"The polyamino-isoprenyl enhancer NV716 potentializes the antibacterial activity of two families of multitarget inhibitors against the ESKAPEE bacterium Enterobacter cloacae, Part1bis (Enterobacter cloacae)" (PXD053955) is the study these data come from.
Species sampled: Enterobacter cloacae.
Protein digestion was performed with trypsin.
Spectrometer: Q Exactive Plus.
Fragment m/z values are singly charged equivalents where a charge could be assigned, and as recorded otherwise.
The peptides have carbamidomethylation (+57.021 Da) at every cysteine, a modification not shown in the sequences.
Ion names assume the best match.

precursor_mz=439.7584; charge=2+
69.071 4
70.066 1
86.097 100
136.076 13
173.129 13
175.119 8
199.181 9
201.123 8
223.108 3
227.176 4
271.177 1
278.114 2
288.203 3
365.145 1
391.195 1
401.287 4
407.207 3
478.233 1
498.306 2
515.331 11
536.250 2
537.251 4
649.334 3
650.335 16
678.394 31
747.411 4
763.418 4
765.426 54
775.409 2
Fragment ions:
* 175.119 = y1+
* 288.203 = y2+
* 401.287 = y3+
* 515.331 = y4+
* 678.394 = y5+
* 765.426 = y6+
* 201.123 = b2+
* 478.233 = b4+
* 271.177 = y2-NH3+
* 498.306 = y4-NH3+
* 747.411 = y6-H2O+
* 173.129 = a2+
* 199.181 = LL-CO internal
* 227.176 = LL internal
* 278.114 = YN internal
* 365.145 = SYN internal
* 391.195 = YNL internal
* 86.097 = imm. L/I
* 136.076 = imm. Y
Best hit: ISYNLLR
Certainty: 99%
Alternatives: none close
Elemental formula: C40H67N11O11 | Backbone bonds with an ion: 6 of 6 | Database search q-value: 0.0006 | Neutral mass: 877.502 Da | Order taken from the database: none